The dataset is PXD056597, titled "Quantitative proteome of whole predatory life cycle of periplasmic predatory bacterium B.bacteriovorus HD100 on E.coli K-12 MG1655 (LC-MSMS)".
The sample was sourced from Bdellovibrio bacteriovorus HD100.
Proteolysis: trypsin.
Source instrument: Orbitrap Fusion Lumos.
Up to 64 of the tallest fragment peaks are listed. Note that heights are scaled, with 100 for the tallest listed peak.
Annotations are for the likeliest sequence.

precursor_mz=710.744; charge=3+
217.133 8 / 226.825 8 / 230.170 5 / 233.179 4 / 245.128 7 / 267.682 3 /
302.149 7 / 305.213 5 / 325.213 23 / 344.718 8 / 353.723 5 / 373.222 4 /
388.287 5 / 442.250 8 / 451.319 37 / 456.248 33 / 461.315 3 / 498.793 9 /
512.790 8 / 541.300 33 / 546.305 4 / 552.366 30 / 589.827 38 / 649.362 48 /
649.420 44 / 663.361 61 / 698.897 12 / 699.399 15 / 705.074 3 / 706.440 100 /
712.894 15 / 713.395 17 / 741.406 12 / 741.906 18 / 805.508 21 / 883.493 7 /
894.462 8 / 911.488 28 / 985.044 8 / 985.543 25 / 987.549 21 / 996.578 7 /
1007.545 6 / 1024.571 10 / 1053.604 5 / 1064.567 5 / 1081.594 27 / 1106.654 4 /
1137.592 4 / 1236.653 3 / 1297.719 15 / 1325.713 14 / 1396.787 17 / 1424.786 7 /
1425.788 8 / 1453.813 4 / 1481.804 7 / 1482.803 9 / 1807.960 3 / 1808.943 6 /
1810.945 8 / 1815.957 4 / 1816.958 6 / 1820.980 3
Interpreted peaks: {"y1": 451.319, "y2": 552.366, "y3": 649.420, "y3(2+)": 325.213, "y4": 706.440, "y4(2+)": 353.723, "y5": 805.508, "y8": 1106.654, "b1": 461.315, "b5": 911.488, "b5(2+)": 456.248, "b6": 1024.571, "b6(2+)": 512.790, "b7": 1081.594, "b7(2+)": 541.300, "b8(2+)": 589.827, "b9": 1325.713, "b9(2+)": 663.361, "b10": 1424.786, "b10(2+)": 712.894, "b11": 1481.804, "b11(2+)": 741.406, "y2-18(2+)": 267.682, "y4-18(2+)": 344.718, "b5-17": 894.462, "b6-17": 1007.545, "b7-17": 1064.567, "a5": 883.493, "a6": 996.578, "a7": 1053.604, "a9": 1297.719, "a10": 1396.787, "a11": 1453.813, "p-17(3+)": 705.074, "int(PF-28)": 217.133, "int(PF)": 245.128, "int(GPF)": 302.149, "cleaved tag": 305.213, "b10(2+)+i": 713.395, "b11(2+)+i": 741.906, "b10+i": 1425.788, "b11+i": 1482.803}
Sequence: (tmtpro)-RYASEIGPFVGPTK(tmtpro)
Reliability: 99%
Close rivals: none in contention
Molecular formula: C86[13C]14H158N20[15N]4O26; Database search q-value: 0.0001; Protein match: Glutamate dehydrogenase (Bd0717, Q6MPX2); Measured neutral mass: 2129.210 Da